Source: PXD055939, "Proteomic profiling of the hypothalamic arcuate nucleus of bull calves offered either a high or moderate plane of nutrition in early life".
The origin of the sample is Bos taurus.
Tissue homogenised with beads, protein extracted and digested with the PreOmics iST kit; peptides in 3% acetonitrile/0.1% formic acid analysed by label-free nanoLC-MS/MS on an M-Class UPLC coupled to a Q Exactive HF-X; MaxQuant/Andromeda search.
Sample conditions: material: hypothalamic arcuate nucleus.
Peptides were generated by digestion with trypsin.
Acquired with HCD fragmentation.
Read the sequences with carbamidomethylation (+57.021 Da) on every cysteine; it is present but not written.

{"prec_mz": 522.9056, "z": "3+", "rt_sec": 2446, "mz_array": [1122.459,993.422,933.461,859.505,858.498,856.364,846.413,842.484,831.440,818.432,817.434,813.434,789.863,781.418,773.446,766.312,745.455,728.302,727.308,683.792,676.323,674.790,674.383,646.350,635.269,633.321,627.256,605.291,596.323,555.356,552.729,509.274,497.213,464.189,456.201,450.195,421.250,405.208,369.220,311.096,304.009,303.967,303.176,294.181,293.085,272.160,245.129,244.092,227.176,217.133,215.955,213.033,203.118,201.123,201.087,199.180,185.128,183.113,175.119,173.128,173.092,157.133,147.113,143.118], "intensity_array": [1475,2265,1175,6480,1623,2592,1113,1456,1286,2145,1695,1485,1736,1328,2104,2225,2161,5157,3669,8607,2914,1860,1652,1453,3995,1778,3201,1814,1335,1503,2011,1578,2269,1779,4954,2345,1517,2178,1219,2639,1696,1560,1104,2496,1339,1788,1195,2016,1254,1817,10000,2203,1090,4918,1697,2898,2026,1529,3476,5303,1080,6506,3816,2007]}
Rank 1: ISPFEHQTYCQ[Deamidated]R
ID confidence: 0.98
Precursor mass error: +1.1 ppm
Intensity explained: 37%
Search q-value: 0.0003
Order not fixed by the main ion series: C10-Q11
Annotated peaks: 175.119: y1, 464.189: y3, 627.256: y4, 728.302: y5, 856.364: y6, 993.422: y7, 497.213: y7++, 1122.459: y8, 635.269: y9++, 683.792: y10++, 456.201: y10+++, 727.308: y11++, 201.123: b2, 552.729: y8-H2O++, 674.790: y10-H2O++, 183.113: b2-H2O, 173.128: a2